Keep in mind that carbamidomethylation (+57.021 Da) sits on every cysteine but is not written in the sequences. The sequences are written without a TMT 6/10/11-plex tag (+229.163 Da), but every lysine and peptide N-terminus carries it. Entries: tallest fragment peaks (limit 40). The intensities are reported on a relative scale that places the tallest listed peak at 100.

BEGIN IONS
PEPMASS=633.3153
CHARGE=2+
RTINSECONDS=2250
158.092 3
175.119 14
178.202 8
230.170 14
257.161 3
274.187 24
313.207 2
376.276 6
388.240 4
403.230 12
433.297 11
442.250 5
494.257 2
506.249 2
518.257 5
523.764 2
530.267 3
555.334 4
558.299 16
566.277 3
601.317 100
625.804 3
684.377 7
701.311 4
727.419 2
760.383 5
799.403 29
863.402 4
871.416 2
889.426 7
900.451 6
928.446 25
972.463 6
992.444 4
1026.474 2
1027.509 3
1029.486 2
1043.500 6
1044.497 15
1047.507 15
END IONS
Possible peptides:
1. M[Oxidation]ELEDEVR | very strong
PTMs: oxidation on M1; Chemical formula: C49[13C]4H89N12[15N]O20S; Mass error: -0.9 ppm; Source protein: Apolipoprotein B-100 (Apob, E9Q414); Location: 534-541; Protein's organism: Mus musculus; Precursor neutral mass: 1264.616 Da; Residues whose order the peaks leave open: L3-E4
Fragment assignments: 601.317: b3-H2O, 799.403: b5-CH4SO, 928.446: b6-CH4SO, 274.187: y2, 230.170: cleaved tag, 175.119: y1, 403.230: y3, 889.426: y7, 684.377: b4-CH4SO, 760.383: y6, 442.250: b2-CH4SO, 518.257: y4, 555.334: b3-CH4SO, 863.402: b5, 992.444: b6, 158.092: y1-NH3, 1027.509: b7-CH4SO, 257.161: y2-NH3, 506.249: b2, 871.416: y7-H2O

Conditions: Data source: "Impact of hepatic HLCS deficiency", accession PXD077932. The sample material stems from Mus musculus. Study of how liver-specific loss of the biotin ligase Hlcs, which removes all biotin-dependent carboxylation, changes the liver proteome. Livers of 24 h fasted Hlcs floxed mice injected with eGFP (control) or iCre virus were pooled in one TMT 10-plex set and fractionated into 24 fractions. Conditions of this sample: run type: fraction series; material: liver; genotype: Hlcs floxed; time: 24 h fasted; tmt mix: eGFP-injected control and iCre-injected Hlcs liver knockout; fraction: 22. Digestion: trypsin. How were the spectra acquired? On Orbitrap Fusion Lumos, using HCD.